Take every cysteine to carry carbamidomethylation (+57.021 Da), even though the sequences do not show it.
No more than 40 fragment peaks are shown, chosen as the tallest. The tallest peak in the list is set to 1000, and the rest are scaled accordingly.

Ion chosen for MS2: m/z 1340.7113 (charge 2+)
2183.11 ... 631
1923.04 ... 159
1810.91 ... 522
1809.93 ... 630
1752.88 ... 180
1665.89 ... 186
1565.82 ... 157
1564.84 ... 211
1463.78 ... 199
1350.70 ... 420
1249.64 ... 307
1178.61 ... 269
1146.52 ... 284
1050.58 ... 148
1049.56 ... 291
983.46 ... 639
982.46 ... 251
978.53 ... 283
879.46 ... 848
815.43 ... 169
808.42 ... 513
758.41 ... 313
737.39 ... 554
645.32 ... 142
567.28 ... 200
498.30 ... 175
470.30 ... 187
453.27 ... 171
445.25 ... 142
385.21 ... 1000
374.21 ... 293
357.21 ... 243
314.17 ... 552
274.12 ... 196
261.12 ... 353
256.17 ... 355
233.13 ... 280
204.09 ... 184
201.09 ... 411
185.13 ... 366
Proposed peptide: AIAELPYLGSTTLTAEAVAAGLEQYK - almost certain, 99%
Formula: C121H194N28O40
Theoretical neutral mass: 2679.4007 Da
Precursor error: +2.7 ppm
Intensity explained: 76%
From protein: VWFA domain-containing protein (M513_02010, A0A085NJJ8)
Residues: 105-130
Protein's organism: Trichuris suis
Neutral mass: 2679.408 Da
Residues whose order the peaks leave open: A1-I2, P6-Y7, G9-S10, G21-L22, E23-K26
Peaks accounted for: 385.21 (b4), 879.46 (y8), 2183.11 (y21), 1809.93 (y18), 737.39 (y6), 314.17 (internal IAE), 808.42 (y7), 1350.70 (y13), 201.09 (internal AE), 185.13 (b2), 256.17 (b3), 261.12 (internal PY), 758.41 (b7), 1249.64 (y12), 374.21 (internal LPY), 1049.56 (y10), 978.53 (y9), 233.13 (internal PY-CO), 1178.61 (y11), 357.21 (a4), 1564.84 (y15), 567.28 (y4), 1463.78 (y14), 470.30 (a5), 1665.89 (y16), 498.30 (b5), 1923.04 (y19)

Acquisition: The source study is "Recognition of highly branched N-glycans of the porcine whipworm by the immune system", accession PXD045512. This sample is of Trichuris suis origin. The proteins underwent trypsin digestion. Note that the instrument was Q Exactive.